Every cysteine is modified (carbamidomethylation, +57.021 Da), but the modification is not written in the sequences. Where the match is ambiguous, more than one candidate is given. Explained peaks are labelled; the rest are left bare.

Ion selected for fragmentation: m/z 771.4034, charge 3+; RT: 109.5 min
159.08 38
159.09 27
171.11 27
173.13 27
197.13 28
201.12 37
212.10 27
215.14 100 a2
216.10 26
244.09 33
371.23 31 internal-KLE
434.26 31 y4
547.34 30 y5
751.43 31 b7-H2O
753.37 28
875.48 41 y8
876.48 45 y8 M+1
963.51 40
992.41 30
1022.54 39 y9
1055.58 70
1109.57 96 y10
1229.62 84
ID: ELGVKLELSSM[+15.9949]SFDNVLSSLK
Assignment confidence: 0.90
Mods: oxidation on M11
Formula: C101H170N24O35S
Calculated monoisotopic mass: 2311.1981 Da
Mass error: -4.2 ppm
Source protein: Transporter substrate-binding domain-containing protein (IGS65_004040, A0AAX1K640)
Protein positions: 77-97
Neutral mass: 2311.188 Da
Order not fixed by the main ion series: E1-M11, D14-V16, S18-K21

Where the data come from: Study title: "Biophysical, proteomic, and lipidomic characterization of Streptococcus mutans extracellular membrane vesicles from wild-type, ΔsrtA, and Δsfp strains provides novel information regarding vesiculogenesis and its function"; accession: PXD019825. The sample under study is from Streptococcus mutans serotype C. The sample: material: cytoplasmic membrane; medium: Terleckyj defined medium; genotype: srtA deletion. Proteolysis: trypsin. The instrument was Q Exactive HF.